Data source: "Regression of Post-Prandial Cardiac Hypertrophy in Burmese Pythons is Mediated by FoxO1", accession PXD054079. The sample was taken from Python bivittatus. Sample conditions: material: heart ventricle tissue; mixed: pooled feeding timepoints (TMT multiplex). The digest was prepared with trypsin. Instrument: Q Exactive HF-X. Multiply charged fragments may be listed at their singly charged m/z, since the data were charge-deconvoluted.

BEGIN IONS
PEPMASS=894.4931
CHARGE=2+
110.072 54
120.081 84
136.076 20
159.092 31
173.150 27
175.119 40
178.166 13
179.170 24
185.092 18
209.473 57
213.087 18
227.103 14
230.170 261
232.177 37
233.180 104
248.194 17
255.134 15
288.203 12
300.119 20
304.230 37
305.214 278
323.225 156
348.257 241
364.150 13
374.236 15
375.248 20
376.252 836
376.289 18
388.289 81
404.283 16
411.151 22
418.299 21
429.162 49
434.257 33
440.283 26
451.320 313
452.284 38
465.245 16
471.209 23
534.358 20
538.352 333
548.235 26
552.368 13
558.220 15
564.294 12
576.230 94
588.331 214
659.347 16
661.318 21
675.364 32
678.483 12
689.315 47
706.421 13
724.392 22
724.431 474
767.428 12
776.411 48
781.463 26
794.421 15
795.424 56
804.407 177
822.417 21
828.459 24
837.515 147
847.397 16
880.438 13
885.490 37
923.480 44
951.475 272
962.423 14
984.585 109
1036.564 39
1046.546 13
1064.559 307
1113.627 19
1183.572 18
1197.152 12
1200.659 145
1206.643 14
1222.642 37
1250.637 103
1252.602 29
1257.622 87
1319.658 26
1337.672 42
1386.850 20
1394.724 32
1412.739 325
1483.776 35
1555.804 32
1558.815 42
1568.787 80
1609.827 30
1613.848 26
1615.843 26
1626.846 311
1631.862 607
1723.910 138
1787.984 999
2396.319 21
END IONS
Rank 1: [+304.2071]-APDSQ[+0.9840]FIWSK[+304.2071] 0.99
PTMs: a TMTpro tag on the N-terminus, deamidation on Q5 and a TMTpro tag on K10; Monoisotopic mass: 1786.9751 Da; Precursor error: -1.9 ppm; Matched intensity: 66%; Cleavages seen: 8 of 9; Source protein: Myomesin-1-like (LOC103061972, A0A9F2QWU4); Position in protein: 1160-1169; Taxon: Python bivittatus; Measured neutral mass: 1786.972 Da; Stretches of unproven order: P2-D3
What each peak is:
451.320 y1+
538.352 y2+
724.431 y3+
837.515 y4+
984.585 y5+
1113.627 y6+
1200.659 y7+
1412.739 y9+
376.252 b1+
588.331 b3+
675.364 b4+
804.407 b5+
951.475 b6+
1064.559 b7+
1250.637 b8+
1337.672 b9+
706.421 y3-H2O+
1394.724 y9-H2O+
1046.546 b7-H2O+
1319.658 b9-H2O+
348.257 a1+
776.411 a5+
923.480 a6+
1036.564 a7+
1222.642 a8+
885.490 prec-H2O++
1787.984 prec+
185.092 internal-PD-CO
213.087 internal-PD
300.119 internal-PDS
364.150 internal-SQ[+0.9840]F
429.162 internal-PDSQ[+0.9840]
576.230 internal-PDSQ[+0.9840]F
689.315 internal-PDSQ[+0.9840]FI
120.081 Imm-F
159.092 Imm-W
305.214 whole tag